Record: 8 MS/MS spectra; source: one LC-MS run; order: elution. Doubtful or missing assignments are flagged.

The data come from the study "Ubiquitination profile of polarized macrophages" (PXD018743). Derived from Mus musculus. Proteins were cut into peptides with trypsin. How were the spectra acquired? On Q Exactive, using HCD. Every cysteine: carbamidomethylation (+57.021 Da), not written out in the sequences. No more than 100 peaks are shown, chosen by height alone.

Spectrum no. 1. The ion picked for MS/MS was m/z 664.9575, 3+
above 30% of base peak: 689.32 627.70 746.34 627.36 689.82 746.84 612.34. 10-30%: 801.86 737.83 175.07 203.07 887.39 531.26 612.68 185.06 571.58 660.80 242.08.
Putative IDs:
#1 DSGNQNGGSDDK(+114.04)SKNAER, probability 60%
#2 DSGNQNGGSDDKSK(+114.04)NAER, probability 30%
Matched peaks, taking the likeliest candidate: 175.07 a2, 185.06 b2-18, 203.07 b2, 242.08 b3-18, 531.26 y8(2+), 660.80 y11(2+), 689.32 y12(2+), 689.82 y12(2+) iso1, 737.83 y13-17(2+), 746.34 y13(2+), 746.84 y13(2+) iso1, 801.86 y14-17(2+), 887.39 y16-17(2+)

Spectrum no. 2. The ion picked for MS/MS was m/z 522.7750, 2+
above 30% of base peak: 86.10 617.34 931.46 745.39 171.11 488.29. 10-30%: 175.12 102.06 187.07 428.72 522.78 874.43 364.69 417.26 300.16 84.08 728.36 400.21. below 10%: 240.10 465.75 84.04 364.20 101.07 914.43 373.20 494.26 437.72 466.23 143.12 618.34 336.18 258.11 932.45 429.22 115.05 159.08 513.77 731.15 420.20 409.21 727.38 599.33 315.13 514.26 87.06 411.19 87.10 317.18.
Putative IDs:
#1 LGEQEAK(+114.04)R, probability 99%
Matched peaks: 84.04 immonium E-18, 86.10 immonium L/I, 87.10 immonium L/I iso1, 101.07 immonium Q, 102.06 immonium E, 143.12 a2, 159.08 internal GE-28, 171.11 b2, 175.12 y1, 187.07 internal GE, 240.10 internal EQ-18, 258.11 internal EQ, 300.16 b3, 315.13 internal GEQ, 364.20 y5-18(2+), 364.69 y5-17(2+), 373.20 y5(2+), 417.26 y2, 428.72 y6-18(2+), 429.22 y6-18(2+) iso1, 437.72 y6(2+), 466.23 y7(2+), 488.29 y3, 513.77 precursor-18(2+), 514.26 precursor-17(2+), 522.78 precursor(2+), 599.33 y4-18, 617.34 y4, 618.34 y4 iso1, 728.36 y5-17, 745.39 y5, 874.43 y6, 914.43 y7-17, 931.46 y7

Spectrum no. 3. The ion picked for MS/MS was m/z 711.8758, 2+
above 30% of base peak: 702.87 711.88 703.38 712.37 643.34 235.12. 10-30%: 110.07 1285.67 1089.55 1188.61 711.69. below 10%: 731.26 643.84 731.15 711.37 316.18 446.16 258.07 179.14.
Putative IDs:
#1 HPVENK(+114.04)GATLSR, probability 90%
Matched peaks: 110.07 immonium H, 235.12 b2, 316.18 b3-18, 643.34 y11(2+), 643.84 y11(2+) iso1, 702.87 precursor-18(2+), 703.38 precursor-18(2+) iso1, 1089.55 y9, 1188.61 y10, 1285.67 y11

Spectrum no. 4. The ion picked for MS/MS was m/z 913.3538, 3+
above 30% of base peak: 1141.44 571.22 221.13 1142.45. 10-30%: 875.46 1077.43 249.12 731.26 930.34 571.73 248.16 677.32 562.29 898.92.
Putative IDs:
#1 TFAK(+114.04)DGGCCGGSGNNPNCCM(+15.99)SQTK, probability 90%
Matched peaks: 221.13 a2, 248.16 y2, 249.12 b2, 562.29 b4, 571.22 y9(2+), 571.73 y9(2+) iso1, 677.32 b5, 930.34 y7, 1077.43 y9-64, 1141.44 y9, 1142.45 y9 iso1

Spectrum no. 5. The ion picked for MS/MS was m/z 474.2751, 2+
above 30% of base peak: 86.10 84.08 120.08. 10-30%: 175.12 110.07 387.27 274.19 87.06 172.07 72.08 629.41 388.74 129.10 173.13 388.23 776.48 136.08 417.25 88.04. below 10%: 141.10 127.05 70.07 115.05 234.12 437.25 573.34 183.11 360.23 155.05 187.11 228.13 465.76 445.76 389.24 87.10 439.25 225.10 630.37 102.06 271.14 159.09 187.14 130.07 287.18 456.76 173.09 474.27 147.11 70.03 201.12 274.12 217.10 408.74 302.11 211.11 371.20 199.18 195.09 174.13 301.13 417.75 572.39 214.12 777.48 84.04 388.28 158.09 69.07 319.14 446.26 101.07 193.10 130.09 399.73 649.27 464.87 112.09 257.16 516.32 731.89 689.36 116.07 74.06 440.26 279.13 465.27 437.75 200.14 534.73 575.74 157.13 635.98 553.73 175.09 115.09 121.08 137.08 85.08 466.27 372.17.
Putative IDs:
#1 GNFK(+114.04)LVR, probability 99%
Matched peaks: 72.08 immonium V, 86.10 immonium L/I, 87.06 immonium N, 87.10 immonium L/I iso1, 112.09 immonium R-17, 120.08 immonium F, 121.08 immonium F iso1, 155.05 b2-17, 158.09 y1-17, 172.07 b2, 175.12 y1, 257.16 y2-17, 274.19 y2, 301.13 b3-18, 302.11 b3-17, 319.14 b3, 387.27 y3, 388.28 y3 iso1, 388.74 y5(2+), 389.24 y5(2+) iso1, 437.25 y6-17(2+), 437.75 y6-17(2+) iso1, 445.76 y6(2+), 446.26 y6(2+) iso1, 465.27 precursor-18(2+), 465.76 precursor-17(2+), 629.41 y4, 776.48 y5, 777.48 y5 iso1

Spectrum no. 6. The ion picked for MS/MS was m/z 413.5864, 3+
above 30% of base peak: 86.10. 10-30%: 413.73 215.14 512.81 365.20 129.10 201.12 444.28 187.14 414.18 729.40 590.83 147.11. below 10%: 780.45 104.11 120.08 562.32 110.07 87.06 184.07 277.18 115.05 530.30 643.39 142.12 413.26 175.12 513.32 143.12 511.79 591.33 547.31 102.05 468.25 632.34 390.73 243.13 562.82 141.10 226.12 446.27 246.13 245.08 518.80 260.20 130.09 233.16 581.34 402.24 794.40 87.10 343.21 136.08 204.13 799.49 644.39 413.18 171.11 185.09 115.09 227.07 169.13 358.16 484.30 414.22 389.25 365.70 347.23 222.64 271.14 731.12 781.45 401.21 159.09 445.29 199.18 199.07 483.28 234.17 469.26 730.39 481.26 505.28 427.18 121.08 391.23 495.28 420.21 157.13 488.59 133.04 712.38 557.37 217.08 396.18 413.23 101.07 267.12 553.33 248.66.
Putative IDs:
#1 ITPQK(+114.04)LPSLK, probability 99%
Matched peaks: 86.10 immonium L/I, 87.10 immonium L/I iso1, 101.07 immonium Q, 129.10 y1-18, 130.09 y1-17, 147.11 y1, 187.14 a2, 215.14 b2, 222.64 y4(2+), 260.20 y2, 347.23 y3, 444.28 y4, 445.29 y4 iso1, 468.25 internal PQK(+114.04), 469.26 internal PQK(+114.04) iso1, 512.81 y8(2+), 513.32 y8(2+) iso1, 557.37 y5, 581.34 internal PQK(+114.04)L, 799.49 y6

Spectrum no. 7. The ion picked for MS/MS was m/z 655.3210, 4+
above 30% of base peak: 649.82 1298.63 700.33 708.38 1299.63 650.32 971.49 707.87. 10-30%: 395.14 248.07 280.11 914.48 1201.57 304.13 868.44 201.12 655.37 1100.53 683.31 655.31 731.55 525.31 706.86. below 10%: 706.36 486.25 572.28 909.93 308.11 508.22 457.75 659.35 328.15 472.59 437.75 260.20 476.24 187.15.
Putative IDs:
#1 AK(+114.04)NSGQISCFLPTEGPEYGHALK, probability 90%
Matched peaks: 201.12 internal IS, 248.07 internal SC, 260.20 y2, 280.11 internal CF-28, 308.11 internal CF, 395.14 internal SCF, 457.75 y8(2+), 486.25 y9(2+), 508.22 internal ISCF, 525.31 y5, 572.28 b5, 649.82 y12(2+), 650.32 y12(2+) iso1, 683.31 b6-17, 700.33 b6, 706.36 y13(2+), 914.48 y8, 971.49 y9, 1100.53 y10, 1201.57 y11, 1298.63 y12, 1299.63 y12 iso1

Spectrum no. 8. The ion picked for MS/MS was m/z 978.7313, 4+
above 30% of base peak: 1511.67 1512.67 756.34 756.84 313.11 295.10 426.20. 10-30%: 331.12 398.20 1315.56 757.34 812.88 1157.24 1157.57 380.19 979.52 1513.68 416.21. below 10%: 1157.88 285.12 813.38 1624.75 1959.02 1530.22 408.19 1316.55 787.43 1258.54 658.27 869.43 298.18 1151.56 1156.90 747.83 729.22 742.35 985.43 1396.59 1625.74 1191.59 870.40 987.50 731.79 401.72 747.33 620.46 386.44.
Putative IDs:
#1 EGGSIPVTLTFQEATGK(+114.04)NVMLLPVGSADDGAHSQNEK, probability 90%
Matched peaks: 298.18 internal SIP, 313.11 b4-18, 331.12 b4, 426.20 b5-18, 658.27 y13(2+), 742.35 y6, 747.33 y15-18(2+), 747.83 y15-17(2+), 756.34 y15(2+), 756.84 y15(2+) iso1, 757.34 y15(2+) iso2, 812.88 y16(2+), 813.38 y16(2+) iso1, 869.43 y17(2+), 870.40 y8, 985.43 y9, 1156.90 y32(3+), 1157.24 y32(3+) iso1, 1157.57 y32(3+) iso2, 1258.54 y12, 1315.56 y13, 1316.55 y13 iso1, 1396.59 y14-18, 1511.67 y15, 1512.67 y15 iso1, 1513.68 y15 iso2, 1624.75 y16, 1625.74 y16 iso1